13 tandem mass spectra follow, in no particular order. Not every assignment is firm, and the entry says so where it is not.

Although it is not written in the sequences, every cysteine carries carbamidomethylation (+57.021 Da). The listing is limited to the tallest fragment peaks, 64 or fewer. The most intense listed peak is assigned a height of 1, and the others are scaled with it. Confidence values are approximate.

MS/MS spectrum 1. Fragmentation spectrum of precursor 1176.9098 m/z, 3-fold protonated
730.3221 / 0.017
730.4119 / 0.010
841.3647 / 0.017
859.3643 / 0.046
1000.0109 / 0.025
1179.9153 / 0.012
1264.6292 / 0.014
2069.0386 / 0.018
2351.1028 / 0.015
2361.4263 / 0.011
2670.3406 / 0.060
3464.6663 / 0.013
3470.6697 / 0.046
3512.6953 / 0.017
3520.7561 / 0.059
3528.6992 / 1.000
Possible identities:
1. ISVEDADEPPM(ox)FLAPSYIHEVQENAAAGTVVGR, toss-up, 60%
2. other, toss-up, 40%
Peak labels: b7 730.3221; y8 730.4119; b8-H2O 841.3647; b8 859.3643; y20 2069.0386; y25 2670.3406; prec 3528.6992

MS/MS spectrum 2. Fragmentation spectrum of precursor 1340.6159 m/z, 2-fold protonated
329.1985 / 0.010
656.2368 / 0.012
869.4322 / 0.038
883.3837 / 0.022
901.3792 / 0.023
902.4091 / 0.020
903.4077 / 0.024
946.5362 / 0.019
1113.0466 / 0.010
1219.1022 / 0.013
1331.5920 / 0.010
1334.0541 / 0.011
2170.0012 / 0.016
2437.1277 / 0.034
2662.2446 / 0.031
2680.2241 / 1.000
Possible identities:
1. DQPDGTSLSPAQSPSQSQPPAACTPR, toss-up, 60%
2. other, toss-up, 40%
Peak labels: y8 869.4322; b9-H2O 883.3837; b9 901.3792; y22^2 1113.0466; prec-H2O^2 1331.5920; y24 2437.1277; prec 2680.2241

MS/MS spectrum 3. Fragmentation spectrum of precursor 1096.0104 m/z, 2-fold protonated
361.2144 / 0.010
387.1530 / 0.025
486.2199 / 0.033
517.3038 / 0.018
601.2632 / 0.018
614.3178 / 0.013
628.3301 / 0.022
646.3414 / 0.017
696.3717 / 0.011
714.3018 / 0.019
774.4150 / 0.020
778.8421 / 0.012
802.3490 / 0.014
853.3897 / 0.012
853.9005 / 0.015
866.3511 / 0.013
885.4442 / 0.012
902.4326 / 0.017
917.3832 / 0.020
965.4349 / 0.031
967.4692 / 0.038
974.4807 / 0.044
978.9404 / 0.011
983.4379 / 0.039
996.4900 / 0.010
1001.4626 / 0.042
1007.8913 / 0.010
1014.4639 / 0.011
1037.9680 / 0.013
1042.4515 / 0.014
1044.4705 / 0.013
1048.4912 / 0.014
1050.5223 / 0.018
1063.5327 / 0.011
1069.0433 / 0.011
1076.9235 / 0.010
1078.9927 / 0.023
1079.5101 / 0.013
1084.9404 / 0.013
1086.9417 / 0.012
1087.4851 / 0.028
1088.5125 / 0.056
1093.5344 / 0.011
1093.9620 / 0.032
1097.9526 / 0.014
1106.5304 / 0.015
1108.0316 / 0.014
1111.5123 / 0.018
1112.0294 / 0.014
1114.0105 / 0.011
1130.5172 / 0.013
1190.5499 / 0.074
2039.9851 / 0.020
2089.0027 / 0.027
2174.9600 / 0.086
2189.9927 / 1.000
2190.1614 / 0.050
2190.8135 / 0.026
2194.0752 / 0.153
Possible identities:
1. EEQVNNSTVSEAEQEELQK, very likely, 90%
Peak labels: b3 387.1530; b4 486.2199; y4 517.3038; y5-H2O 628.3301; y5 646.3414; b6 714.3018; y15^2 853.3897; y7-H2O 885.4442; y8 974.4807; b9-H2O 983.4379; b9 1001.4626; prec-NH3^2 1087.4851; y10 1190.5499

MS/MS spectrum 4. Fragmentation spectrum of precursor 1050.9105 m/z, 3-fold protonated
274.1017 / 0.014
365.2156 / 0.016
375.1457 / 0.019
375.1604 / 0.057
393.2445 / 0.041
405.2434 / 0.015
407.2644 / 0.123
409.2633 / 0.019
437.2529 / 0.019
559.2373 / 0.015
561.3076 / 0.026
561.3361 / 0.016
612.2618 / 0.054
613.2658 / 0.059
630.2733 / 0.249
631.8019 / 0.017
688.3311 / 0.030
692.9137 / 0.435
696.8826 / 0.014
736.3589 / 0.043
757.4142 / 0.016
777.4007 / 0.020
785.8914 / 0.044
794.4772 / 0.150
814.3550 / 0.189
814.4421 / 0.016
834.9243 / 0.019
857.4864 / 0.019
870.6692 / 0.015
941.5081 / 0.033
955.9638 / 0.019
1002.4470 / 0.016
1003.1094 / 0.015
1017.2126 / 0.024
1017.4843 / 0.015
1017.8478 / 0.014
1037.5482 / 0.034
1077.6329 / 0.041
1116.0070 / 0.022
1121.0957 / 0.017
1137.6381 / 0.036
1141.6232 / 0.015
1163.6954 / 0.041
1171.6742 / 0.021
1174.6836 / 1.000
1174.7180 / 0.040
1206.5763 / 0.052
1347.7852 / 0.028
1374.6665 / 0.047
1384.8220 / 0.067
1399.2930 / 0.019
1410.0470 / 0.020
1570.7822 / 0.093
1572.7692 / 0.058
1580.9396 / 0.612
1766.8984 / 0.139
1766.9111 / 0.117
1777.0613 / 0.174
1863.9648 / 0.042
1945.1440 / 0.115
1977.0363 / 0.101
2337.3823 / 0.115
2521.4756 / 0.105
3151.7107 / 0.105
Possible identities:
1. SADTPSAPSPPPTPAPVPVPLPPSVPAPVSVPK, very likely, 90%
Peak labels: b3 274.1017; b4 375.1457; internal PVPL 407.2644; b6 559.2373; internal PPPTPA 561.3076; internal PAPVPV 561.3361; b7-H2O 612.2618; b7 630.2733; y14^2 692.9137; y8 794.4772; b9 814.3550; y11 1077.6329; y12 1174.6836; b13 1206.5763; b15 1374.6665; y14 1384.8220; b17 1570.7822; y16 1580.9396; b19 1766.8984; y18 1777.0613; b20 1863.9648; y20 1945.1440; b21 1977.0363; y24 2337.3823; y26 2521.4756

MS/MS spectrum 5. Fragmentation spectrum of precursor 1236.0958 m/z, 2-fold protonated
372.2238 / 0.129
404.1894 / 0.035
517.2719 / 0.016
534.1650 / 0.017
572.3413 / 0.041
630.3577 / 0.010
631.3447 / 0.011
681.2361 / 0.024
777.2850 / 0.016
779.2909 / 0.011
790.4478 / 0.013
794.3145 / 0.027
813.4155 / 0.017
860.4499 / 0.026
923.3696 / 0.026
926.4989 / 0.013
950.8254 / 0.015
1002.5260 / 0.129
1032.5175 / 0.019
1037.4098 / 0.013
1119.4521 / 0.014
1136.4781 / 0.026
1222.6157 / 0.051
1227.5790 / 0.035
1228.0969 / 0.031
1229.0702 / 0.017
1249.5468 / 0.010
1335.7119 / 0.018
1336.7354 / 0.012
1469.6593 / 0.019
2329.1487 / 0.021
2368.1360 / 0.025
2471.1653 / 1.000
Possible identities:
1. GCDSNFIENVLGYPDFASIPQK, near certain, 99%
Peak labels: y3 372.2238; b5 534.1650; y5 572.3413; b6 681.2361; b7-NH3 777.2850; y7 790.4478; b7 794.3145; b8 923.3696; y9 1002.5260; b9 1037.4098; b10-NH3 1119.4521; b10 1136.4781; y11 1222.6157; prec-NH3^2 1227.5790; b11 1249.5468; y12 1335.7119; b13 1469.6593; prec 2471.1653

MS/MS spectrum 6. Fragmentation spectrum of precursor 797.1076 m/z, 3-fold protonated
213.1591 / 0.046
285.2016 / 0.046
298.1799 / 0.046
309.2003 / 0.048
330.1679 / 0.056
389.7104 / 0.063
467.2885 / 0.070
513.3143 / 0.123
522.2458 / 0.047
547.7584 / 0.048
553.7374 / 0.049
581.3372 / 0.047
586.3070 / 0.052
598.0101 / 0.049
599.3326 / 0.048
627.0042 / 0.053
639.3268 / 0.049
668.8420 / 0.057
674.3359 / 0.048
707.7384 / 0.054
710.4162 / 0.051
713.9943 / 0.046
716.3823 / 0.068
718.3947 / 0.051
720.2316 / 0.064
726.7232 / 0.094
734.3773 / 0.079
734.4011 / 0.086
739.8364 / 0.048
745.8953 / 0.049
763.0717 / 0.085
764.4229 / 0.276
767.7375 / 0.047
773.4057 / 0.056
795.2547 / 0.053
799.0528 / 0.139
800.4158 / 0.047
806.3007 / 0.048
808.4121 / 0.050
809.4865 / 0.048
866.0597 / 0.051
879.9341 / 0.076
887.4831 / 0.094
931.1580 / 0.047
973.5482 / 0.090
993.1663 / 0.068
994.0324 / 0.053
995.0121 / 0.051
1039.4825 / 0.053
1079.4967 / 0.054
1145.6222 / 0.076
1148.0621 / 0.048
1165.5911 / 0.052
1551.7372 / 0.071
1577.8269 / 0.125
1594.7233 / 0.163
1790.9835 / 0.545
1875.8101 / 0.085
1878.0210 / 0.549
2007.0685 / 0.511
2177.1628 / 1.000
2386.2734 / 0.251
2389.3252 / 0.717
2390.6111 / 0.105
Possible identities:
1. VLGLESPLISSKPQSHSLNTPGK, very likely, 90%
Peak labels: b2 213.1591; internal LES 330.1679; b6-H2O 581.3372; b6 599.3326; y7 716.3823; y14^2 734.3773; b8 809.4865; y17-NH3^2 887.4831; y19-H2O^2 995.0121; y22^2 1145.6222; y11 1165.5911; y17 1790.9835; y18 1878.0210; y19 2007.0685; y21 2177.1628

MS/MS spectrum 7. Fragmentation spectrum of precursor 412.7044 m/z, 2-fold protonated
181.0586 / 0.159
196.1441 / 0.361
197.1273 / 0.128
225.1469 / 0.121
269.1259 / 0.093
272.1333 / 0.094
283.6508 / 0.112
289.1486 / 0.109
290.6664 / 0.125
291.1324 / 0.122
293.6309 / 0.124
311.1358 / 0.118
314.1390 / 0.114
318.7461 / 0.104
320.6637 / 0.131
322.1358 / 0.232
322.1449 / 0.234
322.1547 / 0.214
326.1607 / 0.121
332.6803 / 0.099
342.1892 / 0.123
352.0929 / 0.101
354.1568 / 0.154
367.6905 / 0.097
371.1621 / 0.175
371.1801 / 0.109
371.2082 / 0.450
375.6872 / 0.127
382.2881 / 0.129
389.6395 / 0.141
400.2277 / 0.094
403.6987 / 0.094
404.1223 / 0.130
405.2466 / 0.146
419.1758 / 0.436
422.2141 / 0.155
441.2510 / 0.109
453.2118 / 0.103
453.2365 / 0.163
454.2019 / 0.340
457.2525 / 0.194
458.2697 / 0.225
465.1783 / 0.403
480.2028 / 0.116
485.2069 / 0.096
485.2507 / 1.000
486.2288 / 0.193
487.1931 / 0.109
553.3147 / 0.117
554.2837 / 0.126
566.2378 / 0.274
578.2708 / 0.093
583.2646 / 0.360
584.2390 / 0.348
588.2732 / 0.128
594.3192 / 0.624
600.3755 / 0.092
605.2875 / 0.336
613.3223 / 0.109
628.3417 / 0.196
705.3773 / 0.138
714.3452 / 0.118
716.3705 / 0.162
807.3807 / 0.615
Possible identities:
1. NPQNHSK, toss-up, 60%
2. other, toss-up, 40%
Peak labels: b3-H2O 322.1547; y3 371.2082; prec-H2O^2 403.6987; b4 454.2019; y4 485.2507

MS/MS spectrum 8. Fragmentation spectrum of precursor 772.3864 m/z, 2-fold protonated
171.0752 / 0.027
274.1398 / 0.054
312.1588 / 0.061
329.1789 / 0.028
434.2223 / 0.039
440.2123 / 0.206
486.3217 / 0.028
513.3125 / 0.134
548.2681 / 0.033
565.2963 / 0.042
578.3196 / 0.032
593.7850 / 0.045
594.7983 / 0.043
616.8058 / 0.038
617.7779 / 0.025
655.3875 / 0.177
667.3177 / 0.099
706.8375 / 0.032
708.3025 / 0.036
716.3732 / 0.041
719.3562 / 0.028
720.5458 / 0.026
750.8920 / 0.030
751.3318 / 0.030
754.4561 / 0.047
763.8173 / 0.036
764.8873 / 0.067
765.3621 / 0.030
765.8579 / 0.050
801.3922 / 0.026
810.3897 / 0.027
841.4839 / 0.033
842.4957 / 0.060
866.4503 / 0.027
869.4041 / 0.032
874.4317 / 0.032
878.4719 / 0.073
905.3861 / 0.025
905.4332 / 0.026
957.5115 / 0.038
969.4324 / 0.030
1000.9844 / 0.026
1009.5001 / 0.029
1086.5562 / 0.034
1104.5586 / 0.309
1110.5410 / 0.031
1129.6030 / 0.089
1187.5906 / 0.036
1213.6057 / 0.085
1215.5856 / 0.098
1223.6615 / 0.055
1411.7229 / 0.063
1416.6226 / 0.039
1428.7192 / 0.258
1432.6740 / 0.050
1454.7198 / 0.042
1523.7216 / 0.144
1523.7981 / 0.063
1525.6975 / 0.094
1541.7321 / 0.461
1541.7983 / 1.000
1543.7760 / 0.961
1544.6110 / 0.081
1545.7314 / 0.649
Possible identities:
1. DPVQPEPIYAESAK, very likely, 90%
Peak labels: b3 312.1588; y4 434.2223; b4 440.2123; y11^2 616.8058; y8 878.4719; y10-H2O 1086.5562; y10 1104.5586; b10 1110.5410; y11-NH3 1215.5856; y13-NH3 1411.7229; y13 1428.7192

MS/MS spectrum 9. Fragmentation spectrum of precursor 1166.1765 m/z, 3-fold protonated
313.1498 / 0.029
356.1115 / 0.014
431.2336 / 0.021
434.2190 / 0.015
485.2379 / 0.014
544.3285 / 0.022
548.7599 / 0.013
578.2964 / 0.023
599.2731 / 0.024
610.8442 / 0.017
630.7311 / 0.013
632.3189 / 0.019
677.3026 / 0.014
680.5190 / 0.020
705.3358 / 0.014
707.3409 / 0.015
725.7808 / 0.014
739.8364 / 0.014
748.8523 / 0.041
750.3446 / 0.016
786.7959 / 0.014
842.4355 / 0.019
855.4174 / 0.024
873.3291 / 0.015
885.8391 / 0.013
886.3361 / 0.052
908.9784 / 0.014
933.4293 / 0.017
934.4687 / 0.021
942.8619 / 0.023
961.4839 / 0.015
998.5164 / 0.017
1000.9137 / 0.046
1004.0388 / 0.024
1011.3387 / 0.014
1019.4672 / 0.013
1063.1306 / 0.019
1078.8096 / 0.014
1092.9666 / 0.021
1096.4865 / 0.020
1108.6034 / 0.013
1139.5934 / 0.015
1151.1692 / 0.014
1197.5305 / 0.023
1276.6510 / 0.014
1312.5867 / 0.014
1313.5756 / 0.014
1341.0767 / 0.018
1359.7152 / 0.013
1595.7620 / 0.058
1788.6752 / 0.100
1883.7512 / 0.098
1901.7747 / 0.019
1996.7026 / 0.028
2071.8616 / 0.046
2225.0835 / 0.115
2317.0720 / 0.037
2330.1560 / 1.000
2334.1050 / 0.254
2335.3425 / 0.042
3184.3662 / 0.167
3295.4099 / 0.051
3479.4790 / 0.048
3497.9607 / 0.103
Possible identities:
1. SPQPPAEEDEDDFDDTLVAIDTYNCDLHFK, very likely, 90%
Peak labels: b3 313.1498; y3 431.2336; y4 544.3285; b6 578.2964; y9^2 599.2731; b7 707.3409; y12-H2O^2 739.8364; y12^2 748.8523; y7 933.4293; y8 1096.4865; y9 1197.5305; y10 1312.5867; y13 1595.7620; b16 1788.6752; b17-H2O 1883.7512; b17 1901.7747; b19 2071.8616; y27 3184.3662; y28-NH3 3295.4099

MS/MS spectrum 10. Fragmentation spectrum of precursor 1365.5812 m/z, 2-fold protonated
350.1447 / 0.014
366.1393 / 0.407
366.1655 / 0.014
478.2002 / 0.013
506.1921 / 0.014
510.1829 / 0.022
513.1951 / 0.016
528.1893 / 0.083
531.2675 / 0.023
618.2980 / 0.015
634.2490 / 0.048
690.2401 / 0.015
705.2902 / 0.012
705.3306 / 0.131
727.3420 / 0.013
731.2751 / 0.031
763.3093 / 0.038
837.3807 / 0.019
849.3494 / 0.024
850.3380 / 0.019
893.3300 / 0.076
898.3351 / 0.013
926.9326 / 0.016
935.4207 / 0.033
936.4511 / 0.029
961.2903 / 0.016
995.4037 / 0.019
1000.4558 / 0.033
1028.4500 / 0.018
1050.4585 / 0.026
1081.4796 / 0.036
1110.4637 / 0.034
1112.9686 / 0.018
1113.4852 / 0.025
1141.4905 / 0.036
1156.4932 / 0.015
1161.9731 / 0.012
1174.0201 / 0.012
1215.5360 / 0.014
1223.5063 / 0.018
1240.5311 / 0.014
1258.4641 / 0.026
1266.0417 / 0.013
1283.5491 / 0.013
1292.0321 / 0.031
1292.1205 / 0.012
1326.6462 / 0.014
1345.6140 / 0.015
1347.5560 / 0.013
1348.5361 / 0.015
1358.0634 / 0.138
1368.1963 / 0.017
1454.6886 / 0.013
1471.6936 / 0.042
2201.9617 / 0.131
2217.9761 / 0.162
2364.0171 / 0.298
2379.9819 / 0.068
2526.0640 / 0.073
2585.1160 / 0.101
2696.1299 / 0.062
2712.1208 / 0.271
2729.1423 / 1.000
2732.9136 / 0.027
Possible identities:
1. (pyro)-QSSYGQQSYNNQGQQNTESSGGQGGR, very likely, 90%
Peak labels: b5 506.1921; y6 531.2675; y7 618.2980; b6 634.2490; y8 705.3306; b8 849.3494; y10 935.4207; y21^2 1112.9686; y22^2 1141.4905

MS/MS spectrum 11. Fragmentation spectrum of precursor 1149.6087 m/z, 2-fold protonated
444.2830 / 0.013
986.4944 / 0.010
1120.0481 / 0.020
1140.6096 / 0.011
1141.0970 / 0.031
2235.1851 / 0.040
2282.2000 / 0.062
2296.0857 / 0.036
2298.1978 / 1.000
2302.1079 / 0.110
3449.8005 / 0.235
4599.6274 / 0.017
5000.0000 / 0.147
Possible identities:
1. ESLAEVSPALHLLQNHDPISK, toss-up, 60%
2. other, toss-up, 40%
Peak labels: y4 444.2830; prec-H2O^2 1140.6096; prec-NH3^2 1141.0970; prec 2298.1978

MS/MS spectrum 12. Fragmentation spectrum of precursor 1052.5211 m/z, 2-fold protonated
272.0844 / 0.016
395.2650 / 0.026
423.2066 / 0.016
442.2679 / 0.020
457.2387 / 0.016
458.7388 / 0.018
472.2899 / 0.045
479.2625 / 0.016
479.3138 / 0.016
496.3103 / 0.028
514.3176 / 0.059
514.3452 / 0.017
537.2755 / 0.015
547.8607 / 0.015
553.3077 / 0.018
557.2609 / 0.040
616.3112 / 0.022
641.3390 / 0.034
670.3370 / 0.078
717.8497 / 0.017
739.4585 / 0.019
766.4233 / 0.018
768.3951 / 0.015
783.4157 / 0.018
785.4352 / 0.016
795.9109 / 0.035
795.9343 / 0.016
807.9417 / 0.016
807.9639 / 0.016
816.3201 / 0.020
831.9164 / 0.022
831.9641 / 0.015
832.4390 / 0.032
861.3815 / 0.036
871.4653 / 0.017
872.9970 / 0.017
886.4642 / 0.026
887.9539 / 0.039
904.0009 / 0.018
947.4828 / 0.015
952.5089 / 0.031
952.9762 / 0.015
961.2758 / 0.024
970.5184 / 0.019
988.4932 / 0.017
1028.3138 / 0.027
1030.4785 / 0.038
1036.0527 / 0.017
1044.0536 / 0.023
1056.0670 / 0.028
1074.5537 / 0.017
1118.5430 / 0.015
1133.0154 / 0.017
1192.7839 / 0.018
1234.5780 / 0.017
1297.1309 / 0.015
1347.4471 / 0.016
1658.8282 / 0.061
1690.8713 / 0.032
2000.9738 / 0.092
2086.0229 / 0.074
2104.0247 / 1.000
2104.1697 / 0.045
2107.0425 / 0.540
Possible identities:
1. AELDQLLSGFGLEDSASSHK, very likely, 90%
Peak labels: b5 557.2609; y6 616.3112; b6 670.3370; y14^2 717.8497; b7 783.4157; y10 1030.4785; b10 1074.5537; y12 1234.5780; y16-NH3 1658.8282; prec 2104.0247

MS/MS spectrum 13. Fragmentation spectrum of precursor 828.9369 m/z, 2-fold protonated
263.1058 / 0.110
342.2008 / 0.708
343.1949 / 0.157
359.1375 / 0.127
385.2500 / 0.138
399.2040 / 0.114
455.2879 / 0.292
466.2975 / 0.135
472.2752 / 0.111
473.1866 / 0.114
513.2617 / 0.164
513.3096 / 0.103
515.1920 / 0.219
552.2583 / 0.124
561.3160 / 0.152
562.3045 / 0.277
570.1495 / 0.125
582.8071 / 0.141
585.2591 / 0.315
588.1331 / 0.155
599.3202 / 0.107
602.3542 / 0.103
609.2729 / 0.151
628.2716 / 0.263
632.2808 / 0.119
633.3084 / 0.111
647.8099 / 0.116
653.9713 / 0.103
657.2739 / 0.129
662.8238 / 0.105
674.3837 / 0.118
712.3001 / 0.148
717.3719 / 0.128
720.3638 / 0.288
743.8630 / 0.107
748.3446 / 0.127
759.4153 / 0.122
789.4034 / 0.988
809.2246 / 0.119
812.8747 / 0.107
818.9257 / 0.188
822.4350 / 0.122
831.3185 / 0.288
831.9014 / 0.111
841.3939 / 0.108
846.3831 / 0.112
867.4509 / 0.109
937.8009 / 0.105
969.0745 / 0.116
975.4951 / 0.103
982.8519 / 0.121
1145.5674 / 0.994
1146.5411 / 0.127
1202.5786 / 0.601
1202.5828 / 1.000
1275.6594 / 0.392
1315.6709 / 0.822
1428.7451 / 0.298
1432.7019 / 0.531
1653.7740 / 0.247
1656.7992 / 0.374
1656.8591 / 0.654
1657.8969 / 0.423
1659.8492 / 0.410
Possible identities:
1. DLLLGPCVDLPTTSR, very likely, 90%
Peak labels: b3 342.2008; b4 455.2879; y6 674.3837; y7 789.4034; y10 1145.5674; y11 1202.5828; y12 1315.6709; y13 1428.7451; prec 1656.8591

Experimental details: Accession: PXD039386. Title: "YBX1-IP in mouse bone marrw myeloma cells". Source organism: Mus musculus. Experimental condition: material: bone marrow myeloma cells; treatment: immunoprecipitation with anti-YBX1 antibody; extract: YBX1 immunoprecipitate, in-gel trypsin digest. Peptides were generated by digestion with trypsin. Spectra were acquired by CID fragmentation; the instrument was Q Exactive HF.